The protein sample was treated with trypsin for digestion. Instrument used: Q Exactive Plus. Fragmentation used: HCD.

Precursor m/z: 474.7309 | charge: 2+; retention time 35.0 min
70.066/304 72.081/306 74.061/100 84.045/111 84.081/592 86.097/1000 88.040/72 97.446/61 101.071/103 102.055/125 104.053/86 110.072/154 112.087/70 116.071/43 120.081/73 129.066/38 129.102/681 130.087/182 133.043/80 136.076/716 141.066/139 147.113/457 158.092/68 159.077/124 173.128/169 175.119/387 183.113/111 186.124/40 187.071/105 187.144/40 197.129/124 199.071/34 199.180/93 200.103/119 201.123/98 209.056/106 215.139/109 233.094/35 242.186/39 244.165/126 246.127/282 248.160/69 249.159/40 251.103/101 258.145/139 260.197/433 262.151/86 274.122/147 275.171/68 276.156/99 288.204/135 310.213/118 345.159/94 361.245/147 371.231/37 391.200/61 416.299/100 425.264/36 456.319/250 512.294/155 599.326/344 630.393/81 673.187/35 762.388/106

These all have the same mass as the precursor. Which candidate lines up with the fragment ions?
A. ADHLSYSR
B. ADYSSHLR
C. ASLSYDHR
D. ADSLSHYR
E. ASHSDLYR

B, which is ADYSSHLR. Matched b and y ions stand at 4 for A, 7 for B, 2 for C, 3 for D and 2 for E.

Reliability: 99%
Assignments: y1 175.119 | y2 288.204 | y3 425.264 | y4 512.294 | y5 599.326 | y6 762.388 | b2 187.071 | y1-NH3 158.092 | a2 159.077 | imm. L/I 86.097 | imm. D 88.040 | imm. H 110.072 | imm. R-NH3 112.087 | imm. Y 136.076